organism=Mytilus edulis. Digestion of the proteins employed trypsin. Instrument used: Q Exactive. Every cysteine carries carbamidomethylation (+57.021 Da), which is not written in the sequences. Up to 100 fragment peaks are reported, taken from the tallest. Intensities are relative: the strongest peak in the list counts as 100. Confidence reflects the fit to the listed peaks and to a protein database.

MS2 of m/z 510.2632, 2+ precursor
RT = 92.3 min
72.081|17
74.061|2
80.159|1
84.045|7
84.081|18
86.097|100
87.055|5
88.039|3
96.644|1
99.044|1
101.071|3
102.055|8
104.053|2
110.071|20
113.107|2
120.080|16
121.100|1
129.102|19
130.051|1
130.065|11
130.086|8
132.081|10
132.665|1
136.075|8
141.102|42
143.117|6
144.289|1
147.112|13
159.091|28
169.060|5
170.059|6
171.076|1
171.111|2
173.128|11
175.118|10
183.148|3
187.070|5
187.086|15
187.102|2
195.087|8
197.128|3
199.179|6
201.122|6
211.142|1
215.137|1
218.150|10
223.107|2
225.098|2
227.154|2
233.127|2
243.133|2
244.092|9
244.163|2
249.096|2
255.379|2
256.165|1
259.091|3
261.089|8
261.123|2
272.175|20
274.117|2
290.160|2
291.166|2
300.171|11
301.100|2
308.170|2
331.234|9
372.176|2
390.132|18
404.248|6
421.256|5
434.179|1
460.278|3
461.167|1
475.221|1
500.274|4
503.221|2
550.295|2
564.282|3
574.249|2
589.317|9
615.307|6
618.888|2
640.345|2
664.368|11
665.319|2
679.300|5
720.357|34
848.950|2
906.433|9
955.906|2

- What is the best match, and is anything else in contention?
  LWMEELAK (prob. 0.99)

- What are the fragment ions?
  E-H2O immonium 84.045
K-NH3 immonium 84.081
L/I immonium 86.097
E immonium 102.055
M immonium 104.053
y1-H2O 129.102
y1-NH3 130.086
y1 147.112
W immonium 159.091
y2-NH3 201.122
y2 218.150
a2 272.175
b2 300.171
y3 331.234
int(EEL) 372.176
int(MEE) 390.132
y4 460.278
y5 589.317
y6 720.357
y7 906.433

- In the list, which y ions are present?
  y1, y2, y3, y4, y5, y6 and y7.

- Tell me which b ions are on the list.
  b2.

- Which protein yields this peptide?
  ATP-binding cassette sub-family C member 5 (MEDL_24321, A0A8S3RPR9), residues 1400 to 1407.